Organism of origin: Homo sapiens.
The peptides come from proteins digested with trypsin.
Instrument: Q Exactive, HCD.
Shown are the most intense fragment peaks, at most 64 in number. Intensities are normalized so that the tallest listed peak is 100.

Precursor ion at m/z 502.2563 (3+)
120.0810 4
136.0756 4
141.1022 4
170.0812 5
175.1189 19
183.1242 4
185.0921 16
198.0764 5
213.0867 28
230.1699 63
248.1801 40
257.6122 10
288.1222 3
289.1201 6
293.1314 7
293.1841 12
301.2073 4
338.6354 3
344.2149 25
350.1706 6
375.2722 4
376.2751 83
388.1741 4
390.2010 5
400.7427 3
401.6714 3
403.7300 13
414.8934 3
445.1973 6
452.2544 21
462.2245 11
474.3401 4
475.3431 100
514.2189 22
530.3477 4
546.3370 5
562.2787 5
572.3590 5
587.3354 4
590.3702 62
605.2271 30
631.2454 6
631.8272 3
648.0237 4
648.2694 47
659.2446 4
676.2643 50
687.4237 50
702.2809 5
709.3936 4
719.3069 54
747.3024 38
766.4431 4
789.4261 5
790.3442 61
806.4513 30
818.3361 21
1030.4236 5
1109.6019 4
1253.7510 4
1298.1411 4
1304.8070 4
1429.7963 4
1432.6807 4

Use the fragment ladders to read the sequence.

Precursor m/z 502.2563 at 3+ works out to 1503.747 Da neutral mass.

The y ions, taken from the C-terminus, build up from water plus a proton (19.018):
y1 376.2751: +357.2573 = K(+229.16)
y2 475.3431: +99.0680 = V
y3 590.3702: +115.0271 = D
y4 687.4237: +97.0535 = P
From: last y ion; to: whole peptide (MH+); difference: 817.33 = a gap, left open

b ladder as read from the N-terminus, with a proton (1.007) as the base:
b ion 388.1741: +387.1668 = a gap, left open
b ion 445.1973: +57.0232 = G
b ion 605.2271: +160.0298 = C(+57.02)
b ion 676.2643: +71.0372 = A
b ion 747.3024: +71.0381 = A
b ion 818.3361: +71.0337 = A
b ion 1030.4236: +212.0875 = a gap (could be D + P, in either order)
(MH+ - H2O) less the final b ion: 456.32 = a gap (could be K(+229.16) + V, in either order)

Result: <387.1668>GC[+57.0215]AAAPDVK[+229.1629], incomplete where a mass is shown.

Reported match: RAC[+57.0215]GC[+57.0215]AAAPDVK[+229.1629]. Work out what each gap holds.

387.1668 = RAC[+57.0215] (calculated 387.169)
Calculated mass 1503.749 Da; observed 1503.747 Da.

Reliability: 99%
Peaks accounted for:
- 185.0921: int PD-CO
- 213.0867: int PD
- 230.1699: whole tag
- 338.6354: b6(2+)
- 344.2149: y4(2+)
- 376.2751: y1
- 388.1741: b3
- 445.1973: b4
- 475.3431: y2
- 572.3590: y3-H2O
- 590.3702: y3
- 605.2271: b5
- 648.2694: a6
- 676.2643: b6
- 687.4237: y4
- 719.3069: a7
- 747.3024: b7
- 790.3442: a8
- 818.3361: b8
- 1030.4236: b10